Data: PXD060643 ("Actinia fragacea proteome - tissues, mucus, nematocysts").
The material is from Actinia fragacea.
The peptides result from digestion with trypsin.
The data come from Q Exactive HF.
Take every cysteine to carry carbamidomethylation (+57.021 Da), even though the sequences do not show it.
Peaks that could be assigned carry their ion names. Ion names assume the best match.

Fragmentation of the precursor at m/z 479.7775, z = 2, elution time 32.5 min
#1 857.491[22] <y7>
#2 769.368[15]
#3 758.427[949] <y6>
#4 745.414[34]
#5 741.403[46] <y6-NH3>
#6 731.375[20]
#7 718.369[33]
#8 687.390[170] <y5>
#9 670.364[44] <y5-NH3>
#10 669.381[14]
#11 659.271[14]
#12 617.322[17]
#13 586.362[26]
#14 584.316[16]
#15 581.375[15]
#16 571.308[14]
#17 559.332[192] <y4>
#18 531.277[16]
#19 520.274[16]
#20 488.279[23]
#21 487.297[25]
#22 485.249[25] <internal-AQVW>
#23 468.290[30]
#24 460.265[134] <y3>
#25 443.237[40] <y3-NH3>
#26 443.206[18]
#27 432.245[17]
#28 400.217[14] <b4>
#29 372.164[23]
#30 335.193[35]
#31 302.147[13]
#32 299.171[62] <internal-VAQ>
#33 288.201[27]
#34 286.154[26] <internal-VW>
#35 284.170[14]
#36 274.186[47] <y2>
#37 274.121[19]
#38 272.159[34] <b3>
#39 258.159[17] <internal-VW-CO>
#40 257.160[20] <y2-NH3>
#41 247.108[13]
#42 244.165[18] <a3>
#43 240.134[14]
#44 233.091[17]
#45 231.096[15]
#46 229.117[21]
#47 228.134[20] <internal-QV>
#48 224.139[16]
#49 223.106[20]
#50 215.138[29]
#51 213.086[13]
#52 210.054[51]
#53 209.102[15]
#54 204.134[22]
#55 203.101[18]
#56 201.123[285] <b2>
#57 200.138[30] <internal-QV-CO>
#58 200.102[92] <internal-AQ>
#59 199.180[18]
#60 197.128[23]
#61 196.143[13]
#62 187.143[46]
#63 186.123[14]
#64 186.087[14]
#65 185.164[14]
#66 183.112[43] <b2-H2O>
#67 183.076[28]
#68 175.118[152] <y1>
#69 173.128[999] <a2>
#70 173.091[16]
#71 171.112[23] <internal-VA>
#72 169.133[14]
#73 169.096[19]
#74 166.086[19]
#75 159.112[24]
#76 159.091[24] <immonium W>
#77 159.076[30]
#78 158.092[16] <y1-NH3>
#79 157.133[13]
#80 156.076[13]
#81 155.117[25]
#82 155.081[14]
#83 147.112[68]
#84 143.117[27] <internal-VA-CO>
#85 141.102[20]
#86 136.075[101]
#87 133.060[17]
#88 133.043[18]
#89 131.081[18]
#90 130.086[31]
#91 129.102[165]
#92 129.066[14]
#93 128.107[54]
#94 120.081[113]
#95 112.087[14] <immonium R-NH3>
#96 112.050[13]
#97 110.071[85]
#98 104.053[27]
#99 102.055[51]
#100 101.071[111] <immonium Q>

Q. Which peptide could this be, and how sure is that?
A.
1. TVAQVWVR, 0.99

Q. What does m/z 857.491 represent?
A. Assignment for m/z 857.491: y7, i.e. the last 7 residues (VAQVWVR), charge 1+.

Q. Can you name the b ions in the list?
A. b2, b3 and b4.